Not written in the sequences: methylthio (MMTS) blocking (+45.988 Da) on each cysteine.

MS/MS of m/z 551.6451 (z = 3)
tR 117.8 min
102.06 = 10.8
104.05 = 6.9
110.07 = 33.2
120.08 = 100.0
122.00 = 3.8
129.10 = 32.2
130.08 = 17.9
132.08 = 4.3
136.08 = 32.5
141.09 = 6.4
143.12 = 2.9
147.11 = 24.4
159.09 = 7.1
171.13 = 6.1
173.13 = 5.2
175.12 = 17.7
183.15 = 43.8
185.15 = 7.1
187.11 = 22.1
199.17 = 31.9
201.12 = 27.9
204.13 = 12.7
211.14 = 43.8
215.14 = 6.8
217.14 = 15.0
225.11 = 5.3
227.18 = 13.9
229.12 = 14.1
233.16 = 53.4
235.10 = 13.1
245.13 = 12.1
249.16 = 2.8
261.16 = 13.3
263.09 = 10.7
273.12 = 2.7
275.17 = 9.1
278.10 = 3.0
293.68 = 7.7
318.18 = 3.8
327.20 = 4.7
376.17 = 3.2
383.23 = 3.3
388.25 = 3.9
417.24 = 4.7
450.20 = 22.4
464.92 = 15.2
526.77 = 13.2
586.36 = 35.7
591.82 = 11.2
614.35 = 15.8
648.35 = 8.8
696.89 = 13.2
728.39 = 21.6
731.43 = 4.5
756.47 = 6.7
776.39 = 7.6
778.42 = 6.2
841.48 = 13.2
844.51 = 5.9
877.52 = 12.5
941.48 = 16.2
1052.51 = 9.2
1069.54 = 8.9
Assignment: LFPLIQSMHPTLAGK
Estimated confidence: firm, 99%
Other possibilities: none close
Mods: none
Chemical formula: C77H125N19O19S
Precursor error: +0.9 ppm
Explained intensity: 49%
Bonds covered: 10 of 14
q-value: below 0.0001
Measured neutral mass: 1651.913 Da
Order not shown by the fragments: L1-F2, S7-H9, P10-T11
Peak assignments:
m/z 147.11: y1
m/z 204.13: y2
m/z 275.17: y3
m/z 388.25: y4
m/z 586.36: y6
m/z 293.68: y6++
m/z 941.48: y9
m/z 1069.54: y10
m/z 591.82: y11++
m/z 648.35: y12++
m/z 696.89: y13++
m/z 261.16: b2
m/z 187.11: y2-NH3
m/z 1052.51: y10-NH3
m/z 526.77: y10-NH3++
m/z 233.16: a2
m/z 211.14: internal PL
m/z 215.14: internal TL
m/z 227.18: internal LI
m/z 383.23: internal PTLA
m/z 104.05: imm M
m/z 110.07: imm H
m/z 120.08: imm F

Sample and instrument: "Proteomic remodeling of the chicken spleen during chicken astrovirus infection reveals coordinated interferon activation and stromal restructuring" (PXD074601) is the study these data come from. The specimen is from Gallus gallus. Experimental condition: strain: specific-pathogen-free White Leghorn; material: spleen; time: 4 days post-infection. The peptides result from digestion with trypsin. Instrument for these spectra: Q Exactive.